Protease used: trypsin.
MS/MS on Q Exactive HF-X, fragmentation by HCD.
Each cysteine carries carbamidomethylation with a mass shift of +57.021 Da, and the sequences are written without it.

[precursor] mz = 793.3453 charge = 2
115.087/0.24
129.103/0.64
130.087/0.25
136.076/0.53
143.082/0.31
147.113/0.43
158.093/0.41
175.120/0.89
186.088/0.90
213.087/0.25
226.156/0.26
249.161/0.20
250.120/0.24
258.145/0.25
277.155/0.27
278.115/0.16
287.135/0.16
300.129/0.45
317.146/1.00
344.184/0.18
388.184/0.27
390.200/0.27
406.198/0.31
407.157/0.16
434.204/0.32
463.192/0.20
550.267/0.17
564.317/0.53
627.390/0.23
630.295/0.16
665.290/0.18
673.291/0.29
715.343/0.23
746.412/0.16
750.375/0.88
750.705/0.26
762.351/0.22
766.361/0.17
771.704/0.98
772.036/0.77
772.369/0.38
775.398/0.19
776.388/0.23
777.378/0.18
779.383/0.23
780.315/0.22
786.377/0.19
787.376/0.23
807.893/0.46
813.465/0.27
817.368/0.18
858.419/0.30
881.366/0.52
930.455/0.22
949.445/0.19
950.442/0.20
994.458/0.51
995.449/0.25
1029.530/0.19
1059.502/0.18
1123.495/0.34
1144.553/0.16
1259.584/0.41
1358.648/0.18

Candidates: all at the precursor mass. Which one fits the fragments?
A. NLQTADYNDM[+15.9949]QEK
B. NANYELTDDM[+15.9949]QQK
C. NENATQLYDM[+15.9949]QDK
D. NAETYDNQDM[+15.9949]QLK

B.

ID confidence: 0.99
Peak labels: y1-H2O at 129.10, y1-NH3 at 130.09, Y immonium at 136.08, y1 at 147.11, a2 at 158.09, b2 at 186.09, y2-NH3 at 258.15, b3 at 300.13, int ELT at 344.18, int YEL-H2O at 388.18, int YEL at 406.20, int NYE at 407.16, b4 at 463.19, y4 at 550.27, y5 at 665.29, y6 at 780.32, y7-CH4SO at 817.37, y7 at 881.37, y8-CH4SO at 930.46, y8 at 994.46, y9-CH4SO at 1059.50, y9 at 1123.50